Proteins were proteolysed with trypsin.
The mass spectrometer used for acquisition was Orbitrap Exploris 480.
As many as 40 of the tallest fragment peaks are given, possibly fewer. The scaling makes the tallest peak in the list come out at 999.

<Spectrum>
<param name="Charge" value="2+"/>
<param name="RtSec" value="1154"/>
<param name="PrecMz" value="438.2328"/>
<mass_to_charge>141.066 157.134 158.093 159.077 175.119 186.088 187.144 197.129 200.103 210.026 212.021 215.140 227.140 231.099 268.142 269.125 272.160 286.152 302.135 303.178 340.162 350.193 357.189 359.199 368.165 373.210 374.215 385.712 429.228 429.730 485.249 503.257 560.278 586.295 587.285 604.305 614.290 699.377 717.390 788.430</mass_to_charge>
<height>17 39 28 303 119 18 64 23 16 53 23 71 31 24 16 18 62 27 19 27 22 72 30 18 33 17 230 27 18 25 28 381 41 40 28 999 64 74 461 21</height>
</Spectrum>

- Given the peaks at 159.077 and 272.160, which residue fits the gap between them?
  Gap: 113.083 | Match: leucine or isoleucine (L/I) | Residue mass: 113.084

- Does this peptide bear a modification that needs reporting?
  No reportable modification.

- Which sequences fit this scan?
  SALTEAQR
Confidence: high, 99%

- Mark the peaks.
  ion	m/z
b2-18	141.066
y1-17	158.093
b2	159.077
y1	175.119
internal-LT-28	187.144
internal-LT-18	197.129
internal-AQ	200.103
internal-LT	215.140
internal-TE	231.099
b3	272.160
y2-17	286.152
internal-TEA	302.135
y2	303.178
y6-18^2+	350.193
y3-17	357.189
y6^2+	359.199
b4	373.210
y3	374.215
y7-18^2+	385.712
p-18^2+	429.228
y4-18	485.249
y4	503.257
y5-18	586.295
y5-17	587.285
y5	604.305
y6-18	699.377
y6	717.390
y7	788.430

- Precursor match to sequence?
  Calculation gives m/z 438.2327, hence an error of +0.2 ppm.